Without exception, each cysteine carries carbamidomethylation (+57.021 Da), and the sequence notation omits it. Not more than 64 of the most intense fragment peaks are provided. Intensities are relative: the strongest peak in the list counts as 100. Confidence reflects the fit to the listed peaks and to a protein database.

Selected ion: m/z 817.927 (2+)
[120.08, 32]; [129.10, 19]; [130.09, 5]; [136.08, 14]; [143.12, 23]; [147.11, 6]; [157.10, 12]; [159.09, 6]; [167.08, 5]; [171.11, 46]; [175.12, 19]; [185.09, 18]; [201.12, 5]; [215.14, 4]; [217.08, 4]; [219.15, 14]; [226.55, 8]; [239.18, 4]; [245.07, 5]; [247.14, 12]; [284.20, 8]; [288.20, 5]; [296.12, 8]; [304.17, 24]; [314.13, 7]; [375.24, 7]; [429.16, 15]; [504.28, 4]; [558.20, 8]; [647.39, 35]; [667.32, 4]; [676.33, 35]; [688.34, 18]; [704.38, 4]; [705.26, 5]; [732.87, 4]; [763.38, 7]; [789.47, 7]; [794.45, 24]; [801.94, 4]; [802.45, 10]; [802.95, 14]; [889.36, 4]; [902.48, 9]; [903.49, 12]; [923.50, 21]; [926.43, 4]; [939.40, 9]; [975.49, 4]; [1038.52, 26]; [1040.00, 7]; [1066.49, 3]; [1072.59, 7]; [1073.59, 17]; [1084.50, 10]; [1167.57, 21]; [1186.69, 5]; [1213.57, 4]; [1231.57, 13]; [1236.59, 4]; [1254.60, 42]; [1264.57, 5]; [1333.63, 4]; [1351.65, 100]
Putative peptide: AVIPSEDEFPYVIR (prob. 99%)
Modifications: none
Chemical formula: C76H115N17O23
Source protein: Polyribonucleotide nucleotidyltransferase (pnp, H9U9Z9)
Residues: 418-431
Organism: Fervidobacterium pennivorans
Neutral mass: 1633.839 Da
Residues whose order the peaks leave open: A1-V2, P10-V12
Fragment assignments: imm. F 120.08, imm. Y 136.08, a2 143.12, PS-CO internal 157.10, PS-H2O internal 167.08, b2 171.11, y1 175.12, PS internal 185.09, SE internal 217.08, ED internal 245.07, b3 284.20, y2 288.20, PSE-H2O internal 296.12, PSE internal 314.13, PSED internal 429.16, PSEDE internal 558.20, y5 647.39, y11-H2O 2+ 667.32, y11 2+ 676.33, y12 2+ 732.87, y6 794.45, y7 923.50, y8 1038.52, y9 1167.57, y10-H2O 1236.59, y10 1254.60, y11-H2O 1333.63, y11 1351.65

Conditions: Taxonomy: Fervidobacterium pennivorans DSM 9078. The peptides come from proteins digested with trypsin. Recorded on Orbitrap Exploris 480.